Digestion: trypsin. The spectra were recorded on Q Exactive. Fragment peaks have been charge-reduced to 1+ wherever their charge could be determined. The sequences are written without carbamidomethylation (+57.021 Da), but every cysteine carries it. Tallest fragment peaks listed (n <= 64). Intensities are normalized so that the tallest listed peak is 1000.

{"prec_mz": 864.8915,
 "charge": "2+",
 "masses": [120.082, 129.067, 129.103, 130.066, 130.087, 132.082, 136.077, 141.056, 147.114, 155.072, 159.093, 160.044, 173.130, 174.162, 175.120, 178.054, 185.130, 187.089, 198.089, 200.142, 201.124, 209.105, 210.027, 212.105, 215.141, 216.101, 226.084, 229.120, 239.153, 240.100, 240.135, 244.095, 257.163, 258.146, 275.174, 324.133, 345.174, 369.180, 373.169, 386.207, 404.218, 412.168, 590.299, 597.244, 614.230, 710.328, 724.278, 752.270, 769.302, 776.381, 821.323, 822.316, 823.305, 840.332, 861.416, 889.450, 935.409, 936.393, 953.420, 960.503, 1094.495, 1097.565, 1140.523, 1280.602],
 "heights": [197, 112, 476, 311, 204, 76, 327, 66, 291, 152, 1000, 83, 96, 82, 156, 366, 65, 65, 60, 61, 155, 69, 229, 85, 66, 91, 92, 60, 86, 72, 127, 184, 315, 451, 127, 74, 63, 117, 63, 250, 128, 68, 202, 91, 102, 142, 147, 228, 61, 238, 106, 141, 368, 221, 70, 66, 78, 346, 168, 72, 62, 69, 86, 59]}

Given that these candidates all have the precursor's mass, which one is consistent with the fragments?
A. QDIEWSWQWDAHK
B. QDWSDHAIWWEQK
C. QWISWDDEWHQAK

B (QDWSDHAIWWEQK).

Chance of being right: 0.99
Assigned peaks: 147.114 = y(1); 275.174 = y(2); 404.218 = y(3); 590.299 = y(4); 776.381 = y(5); 960.503 = y(7); 1097.565 = y(8); 244.095 = b(2); 769.302 = b(6); 840.332 = b(7); 953.420 = b(8); 129.103 = y(1)-H2O; 130.087 = y(1)-NH3; 257.163 = y(2)-H2O; 258.146 = y(2)-NH3; 386.207 = y(3)-H2O; 226.084 = b(2)-H2O; 412.168 = b(3)-H2O; 614.230 = b(5)-H2O; 752.270 = b(6)-NH3; 822.316 = b(7)-H2O; 823.305 = b(7)-NH3; 935.409 = b(8)-H2O; 936.393 = b(8)-NH3; 216.101 = a(2); 185.130 = AI internal; 209.105 = HA internal; 324.133 = DHA internal; 345.174 = WW-CO internal; 373.169 = WW internal; 159.093 = imm(W)